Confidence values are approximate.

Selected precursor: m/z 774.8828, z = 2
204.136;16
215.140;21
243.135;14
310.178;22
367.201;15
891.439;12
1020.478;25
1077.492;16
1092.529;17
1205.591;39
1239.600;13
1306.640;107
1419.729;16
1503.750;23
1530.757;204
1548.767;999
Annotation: 310.178 is y2 | 891.439 is y7 | 1020.478 is y8 | 1205.591 is y9 | 1306.640 is y10 | 1419.729 is y11 | 243.135 is b2 | 1092.529 is b9 | 1239.600 is b10 | 215.140 is a2 | 1548.767 is parent
Best match: EITK(cam)EEYAAFYK
Certainty: 50%
Next best: EITKE(cam)EYAAFYK, 20%; something else, 30%
Too few site-determining ions to place the modification firmly.
Observed mass: 1547.751 Da

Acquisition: The sample is from Diplonema papillatum. Sample conditions: strain: ATCC 50162; material: cells; medium: ocean salt medium with 1% horse serum and 0.04% yeast extract; time: late exponential phase. enzyme=trypsin. Acquired on LTQ Orbitrap Elite. Note that fragments of known charge are reported as if singly charged.